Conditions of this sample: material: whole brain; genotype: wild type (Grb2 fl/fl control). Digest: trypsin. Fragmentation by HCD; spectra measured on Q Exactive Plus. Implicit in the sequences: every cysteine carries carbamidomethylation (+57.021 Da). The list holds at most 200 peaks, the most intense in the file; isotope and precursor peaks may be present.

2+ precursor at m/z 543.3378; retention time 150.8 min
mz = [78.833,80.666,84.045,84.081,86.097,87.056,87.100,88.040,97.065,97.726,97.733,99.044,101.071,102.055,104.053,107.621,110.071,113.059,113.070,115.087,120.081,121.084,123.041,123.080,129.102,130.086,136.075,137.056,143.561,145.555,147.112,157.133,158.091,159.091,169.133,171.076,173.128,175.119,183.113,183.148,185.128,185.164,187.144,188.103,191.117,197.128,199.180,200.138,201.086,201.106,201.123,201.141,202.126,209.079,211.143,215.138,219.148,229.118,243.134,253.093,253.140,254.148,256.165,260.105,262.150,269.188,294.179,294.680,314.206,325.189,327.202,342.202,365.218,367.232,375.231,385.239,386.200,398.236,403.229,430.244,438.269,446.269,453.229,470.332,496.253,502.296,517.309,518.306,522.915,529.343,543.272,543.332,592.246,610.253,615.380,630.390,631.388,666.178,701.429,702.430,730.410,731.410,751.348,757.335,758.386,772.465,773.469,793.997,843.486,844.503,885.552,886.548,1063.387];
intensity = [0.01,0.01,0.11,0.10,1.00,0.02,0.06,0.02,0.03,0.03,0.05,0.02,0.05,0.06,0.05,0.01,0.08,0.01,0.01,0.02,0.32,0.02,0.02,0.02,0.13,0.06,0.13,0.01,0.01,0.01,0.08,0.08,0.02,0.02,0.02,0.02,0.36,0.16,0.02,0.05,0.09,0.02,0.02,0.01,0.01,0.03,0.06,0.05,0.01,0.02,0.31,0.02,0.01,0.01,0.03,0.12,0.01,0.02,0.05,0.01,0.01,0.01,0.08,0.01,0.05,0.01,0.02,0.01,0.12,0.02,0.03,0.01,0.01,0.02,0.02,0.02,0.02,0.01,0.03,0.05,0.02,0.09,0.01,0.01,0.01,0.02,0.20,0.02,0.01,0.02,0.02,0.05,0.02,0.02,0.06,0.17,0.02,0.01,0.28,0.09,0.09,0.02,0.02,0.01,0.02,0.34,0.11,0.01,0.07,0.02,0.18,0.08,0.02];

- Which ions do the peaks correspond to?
  86.097 [Imm-L/I] | 87.100 [Imm-L/I M+1] | 157.133 [int. LA-CO] | 158.091 [y1-NH3] | 173.128 [a2] | 175.119 [y1] | 183.113 [b2-H2O] | 185.128 [int. LA] | 201.123 [b2] | 202.126 [b2 M+1] | 256.165 [int. LAA] | 262.150 [y2] | 314.206 [b3] | 327.202 [int. AALA] | 367.232 [b4-H2O] | 375.231 [y3] | 385.239 [b4] | 438.269 [b5-H2O] | 446.269 [y4] | 517.309 [y5] | 543.332 [p^2] | 630.390 [y6] | 631.388 [y6 M+1] | 701.429 [y7] | 702.430 [y7 M+1] | 772.465 [y8] | 773.469 [y8 M+1] | 885.552 [y9] | 886.548 [y9 M+1]

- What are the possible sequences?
  SLLAALAALSR [0.99]

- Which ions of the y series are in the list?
  y1, y2, y3, y4, y5, y6, y7, y8 and y9.

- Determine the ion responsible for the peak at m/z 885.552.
  m/z 885.552 is due to y9, that is, the last 9 residues (LAALAALSR), charge 1+.

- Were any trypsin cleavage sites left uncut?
  No, none.